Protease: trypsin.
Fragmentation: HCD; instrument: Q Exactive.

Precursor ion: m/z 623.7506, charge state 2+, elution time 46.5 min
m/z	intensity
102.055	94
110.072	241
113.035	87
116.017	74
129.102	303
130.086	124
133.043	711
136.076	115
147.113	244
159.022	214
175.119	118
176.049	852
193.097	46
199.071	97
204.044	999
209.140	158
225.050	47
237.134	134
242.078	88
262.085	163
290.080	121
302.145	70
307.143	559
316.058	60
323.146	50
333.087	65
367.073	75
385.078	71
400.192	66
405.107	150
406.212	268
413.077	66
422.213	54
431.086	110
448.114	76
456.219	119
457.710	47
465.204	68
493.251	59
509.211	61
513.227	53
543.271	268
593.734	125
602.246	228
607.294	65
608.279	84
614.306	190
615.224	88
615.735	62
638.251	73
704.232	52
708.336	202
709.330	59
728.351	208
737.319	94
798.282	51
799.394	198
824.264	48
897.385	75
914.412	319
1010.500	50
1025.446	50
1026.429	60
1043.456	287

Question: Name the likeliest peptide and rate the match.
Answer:
#1 (+43.01)-C(+57.02)EDANAHVC(+57.02)K (fairly confident)

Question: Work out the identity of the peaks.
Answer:
mz,ion
102.06,Imm-E
110.07,Imm-H
129.10,y1-H2O
130.09,y1-NH3
133.04,Imm-C(cam)
147.11,y1
176.05,a1
204.04,b1
209.14,int. HV-CO
237.13,int. HV
307.14,y2
323.15,int. NAH
333.09,b2
400.19,y7^2+
406.21,y3
422.21,int. NAHV
448.11,b3
457.71,y8^2+
513.23,y9-H2O^2+
543.27,y4
614.31,y5
704.23,b6
728.35,y6
799.39,y7
824.26,b7-NH3
897.39,y8-NH3
914.41,y8
1025.45,y9-H2O
1026.43,y9-NH3
1043.46,y9

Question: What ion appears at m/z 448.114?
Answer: m/z 448.114 is assigned as b3, that is, the first 3 residues (CED), charge 1+.

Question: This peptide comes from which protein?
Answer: ShKT domain-containing protein (NEMVEDRAFT_v1g240969, A7RVH8), residues 171 to 180.

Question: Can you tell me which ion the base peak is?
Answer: The peak at m/z 204.044 is b1: the first residue (C), charge 1+.